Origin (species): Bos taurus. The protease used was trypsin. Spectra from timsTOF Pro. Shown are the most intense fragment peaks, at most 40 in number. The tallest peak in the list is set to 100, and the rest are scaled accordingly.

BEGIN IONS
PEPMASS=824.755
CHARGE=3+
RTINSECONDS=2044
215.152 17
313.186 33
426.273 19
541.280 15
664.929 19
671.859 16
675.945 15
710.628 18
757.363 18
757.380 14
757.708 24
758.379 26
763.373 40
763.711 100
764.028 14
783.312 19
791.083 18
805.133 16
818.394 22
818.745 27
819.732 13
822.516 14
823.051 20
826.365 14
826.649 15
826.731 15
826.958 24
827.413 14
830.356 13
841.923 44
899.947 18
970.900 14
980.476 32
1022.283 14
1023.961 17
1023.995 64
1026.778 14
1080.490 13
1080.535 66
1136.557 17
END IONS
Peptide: AIQISYNPDQPSK(cam)PNNIESATK
Posterior probability: 0.25
Close rivals: AIQISYNPDQPSKPNNIE(cam)SATK (confidence 0.10)
Measured neutral mass: 2471.243 Da
Ions assigned, assuming the first:
* 313.186 = b3
* 426.273 = b4
* 671.859 = y12++
* 763.373 = y20+++
* 763.711 = y20+++ 13C
* 818.745 = precursor-H2O+++
* 841.923 = y15++
* 980.476 = y17++
* 1023.995 = y18++
* 1080.535 = y19++